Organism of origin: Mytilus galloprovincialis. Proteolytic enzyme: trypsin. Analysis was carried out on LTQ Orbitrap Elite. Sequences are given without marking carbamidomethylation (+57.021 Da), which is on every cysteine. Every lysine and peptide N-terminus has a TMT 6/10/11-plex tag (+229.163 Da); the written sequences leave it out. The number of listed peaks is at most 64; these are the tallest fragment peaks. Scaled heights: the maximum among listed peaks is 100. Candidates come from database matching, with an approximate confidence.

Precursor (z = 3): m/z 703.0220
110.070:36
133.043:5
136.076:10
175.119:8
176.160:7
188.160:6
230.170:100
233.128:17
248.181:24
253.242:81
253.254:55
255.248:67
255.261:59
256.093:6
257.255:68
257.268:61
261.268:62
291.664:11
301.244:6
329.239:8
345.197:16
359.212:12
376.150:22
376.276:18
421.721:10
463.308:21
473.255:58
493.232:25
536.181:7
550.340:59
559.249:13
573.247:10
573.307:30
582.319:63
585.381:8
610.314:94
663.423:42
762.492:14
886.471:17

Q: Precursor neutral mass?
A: Taking the proton mass 1.00728 off the m/z and then multiplying by 3 gives 2106.044 Da.

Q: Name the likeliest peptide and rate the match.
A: {"ENHPYDCAEVISSK": "99%"}

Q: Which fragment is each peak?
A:
  376.28 y1
  463.31 y2
  550.34 y3
  663.42 y4
  762.49 y5
  359.21 b1
  473.26 b2
  610.31 b3
  493.23 b6^2
  573.25 b7^2
  582.32 a3
  376.15 int. PYD
  536.18 int. PYDC
  110.07 immonium H
  133.04 immonium C(cam)
  136.08 immonium Y
  230.17 intact tag

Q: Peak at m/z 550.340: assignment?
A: Identity of m/z 550.340: y3 - the last 3 residues (SSK), charge 1+.

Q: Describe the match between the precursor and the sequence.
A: Error in ppm: -0.7 (calculated m/z 703.0225).